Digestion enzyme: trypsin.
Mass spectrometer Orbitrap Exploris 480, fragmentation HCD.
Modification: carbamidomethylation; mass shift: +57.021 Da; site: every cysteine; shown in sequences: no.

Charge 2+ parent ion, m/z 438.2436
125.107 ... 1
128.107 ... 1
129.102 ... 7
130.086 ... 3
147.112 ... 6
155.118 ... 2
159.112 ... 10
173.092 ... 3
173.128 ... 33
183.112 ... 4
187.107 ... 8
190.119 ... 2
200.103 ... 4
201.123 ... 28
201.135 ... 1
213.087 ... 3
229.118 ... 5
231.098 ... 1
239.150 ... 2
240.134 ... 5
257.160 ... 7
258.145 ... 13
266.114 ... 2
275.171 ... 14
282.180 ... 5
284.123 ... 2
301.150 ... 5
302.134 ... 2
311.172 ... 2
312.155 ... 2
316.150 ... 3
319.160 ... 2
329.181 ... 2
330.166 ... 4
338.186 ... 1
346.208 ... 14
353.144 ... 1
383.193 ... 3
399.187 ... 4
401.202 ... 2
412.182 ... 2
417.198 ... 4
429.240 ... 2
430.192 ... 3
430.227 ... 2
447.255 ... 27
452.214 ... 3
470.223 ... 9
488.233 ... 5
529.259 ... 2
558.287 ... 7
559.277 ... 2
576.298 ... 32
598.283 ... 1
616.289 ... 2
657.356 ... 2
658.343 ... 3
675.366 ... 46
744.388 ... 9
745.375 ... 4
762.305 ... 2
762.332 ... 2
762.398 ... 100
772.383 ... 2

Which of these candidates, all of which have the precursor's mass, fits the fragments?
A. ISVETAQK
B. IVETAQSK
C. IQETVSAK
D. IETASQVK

The answer is A. Ion matches (b and y): 9 for A, 2 for B, 3 for C and 2 for D.

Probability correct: 99%
Ion assignments:
129.10 → y1-H2O
130.09 → y1-NH3
147.11 → y1
159.11 → internal-SV-CO
173.09 → internal-TA
173.13 → a2
183.11 → b2-H2O
187.11 → internal-SV
200.10 → internal-AQ
201.12 → b2
213.09 → internal-ET-H2O
229.12 → internal-VE
231.10 → internal-ET
257.16 → y2-H2O
258.15 → y2-NH3
275.17 → y2
282.18 → b3-H2O
284.12 → internal-ETA-H2O
301.15 → internal-TAQ
302.13 → internal-ETA
312.16 → internal-VET-H2O
316.15 → internal-SVE
329.18 → y3-NH3
330.17 → internal-VET
338.19 → y6²⁺
346.21 → y3
401.20 → internal-VETA
417.20 → internal-SVET
430.19 → internal-ETAQ
430.23 → y4-NH3
447.26 → y4
558.29 → y5-H2O
559.28 → y5-NH3
576.30 → y5
657.36 → y6-H2O
658.34 → y6-NH3
675.37 → y6
744.39 → y7-H2O
745.38 → y7-NH3
762.40 → y7